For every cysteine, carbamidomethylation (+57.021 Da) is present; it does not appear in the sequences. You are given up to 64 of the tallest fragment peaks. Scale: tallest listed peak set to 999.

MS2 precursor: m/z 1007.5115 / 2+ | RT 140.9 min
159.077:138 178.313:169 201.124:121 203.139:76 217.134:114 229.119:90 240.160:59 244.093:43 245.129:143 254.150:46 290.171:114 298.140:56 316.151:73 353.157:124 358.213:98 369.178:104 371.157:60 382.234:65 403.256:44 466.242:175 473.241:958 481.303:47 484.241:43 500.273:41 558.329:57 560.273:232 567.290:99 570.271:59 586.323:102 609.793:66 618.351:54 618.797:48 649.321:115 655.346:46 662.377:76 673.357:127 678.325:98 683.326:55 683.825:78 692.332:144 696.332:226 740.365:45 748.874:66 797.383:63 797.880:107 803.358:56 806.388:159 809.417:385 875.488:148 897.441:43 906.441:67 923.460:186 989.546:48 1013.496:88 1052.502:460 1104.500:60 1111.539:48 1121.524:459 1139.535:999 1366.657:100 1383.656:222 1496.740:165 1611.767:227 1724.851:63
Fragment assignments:
159.077: SA internal
201.124: IS internal
203.139: y(2)
217.134: PF-CO internal
229.119: LN(deam) internal
244.093: NE internal
245.129: PF internal
290.171: y(3)
298.140: N(deam)IS-H2O internal
316.151: N(deam)IS internal
353.157: b(3)
358.213: PFL internal
403.256: y(4)
466.242: b(4)
473.241: PFLN(deam) internal
500.273: y(5)-H2O
567.290: b(5)
570.271: b(10)++
586.323: PFLN(deam)I internal
609.793: b(11)-H2O++
618.797: b(11)++
673.357: PFLN(deam)IS internal
678.325: b(6)-H2O
683.326: b(12)-H2O++
683.825: b(12)-NH3++
692.332: b(12)++
696.332: b(6)
740.365: b(13)-NH3++
748.874: b(13)++
797.383: b(14)-H2O++
797.880: b(14)-NH3++
806.388: b(14)++
809.417: b(7)
875.488: y(8)
897.441: b(16)-H2O++
906.441: b(16)++
923.460: b(8)
1052.502: b(9)
1111.539: a(10)
1121.524: b(10)-H2O
1139.535: b(10)
1383.656: b(12)
1496.740: b(13)
1611.767: b(14)
1724.851: b(15)
Top hit: NTHITELNESPFLN(deam)ISAL - very high, 99%
Modifications: deamidation on N14
Formula: C89H140N22O31
Explained intensity: 83%
Cleavages seen: 14 of 17
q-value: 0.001
Precursor neutral mass: 2013.008 Da
Order not shown by the fragments: N1-H3, A17-L18

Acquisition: This sample is of Homo sapiens origin. Sample conditions: method: Orbitrap Fusion Lumos, chymotrypsin digest, EThcD. Protease for the digest: chymotrypsin. Peptide fragmentation: HCD.